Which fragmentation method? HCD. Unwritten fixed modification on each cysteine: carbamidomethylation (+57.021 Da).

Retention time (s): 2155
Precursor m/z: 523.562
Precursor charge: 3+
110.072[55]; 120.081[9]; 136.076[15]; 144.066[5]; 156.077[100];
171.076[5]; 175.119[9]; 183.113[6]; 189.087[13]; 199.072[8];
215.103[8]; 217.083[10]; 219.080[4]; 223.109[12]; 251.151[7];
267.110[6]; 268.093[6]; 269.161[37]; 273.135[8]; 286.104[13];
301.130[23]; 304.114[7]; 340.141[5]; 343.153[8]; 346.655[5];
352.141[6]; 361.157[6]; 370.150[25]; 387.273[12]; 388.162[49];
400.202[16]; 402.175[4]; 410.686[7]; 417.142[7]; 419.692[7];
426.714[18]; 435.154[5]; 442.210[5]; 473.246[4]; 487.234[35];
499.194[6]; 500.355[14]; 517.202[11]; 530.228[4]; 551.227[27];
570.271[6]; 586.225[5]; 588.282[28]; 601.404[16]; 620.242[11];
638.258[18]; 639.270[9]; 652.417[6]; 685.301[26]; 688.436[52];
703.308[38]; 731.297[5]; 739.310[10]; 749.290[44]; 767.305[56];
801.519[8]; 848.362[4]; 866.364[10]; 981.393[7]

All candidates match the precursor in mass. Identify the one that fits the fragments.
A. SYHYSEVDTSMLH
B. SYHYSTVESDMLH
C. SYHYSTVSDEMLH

A. Count of matched b and y ions: 12 for A, 10 for B and 10 for C.

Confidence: high
Fragment ions:
156.08,y1
269.16,y2
400.20,y3
487.23,y4
588.28,y5
703.31,y6
388.16,b3
551.23,b4
638.26,b5
767.31,b6
866.36,b7
981.39,b8
251.15,y2-18
570.27,y5-18
685.30,y6-18
343.15,y6-18(2+)
370.15,b3-18
267.11,b4-18(2+)
620.24,b5-18
749.29,b6-18
848.36,b7-18
223.11,a2
739.31,a6
171.08,internal TS-18
189.09,internal TS
199.07,internal SE-18
215.10,internal VD
217.08,internal SE
219.08,internal SM
273.14,internal YH-28
286.10,internal DTS-18
301.13,internal YH
304.11,internal DTS
435.15,internal DTSM
517.20,internal HYSE
110.07,immonium H
136.08,immonium Y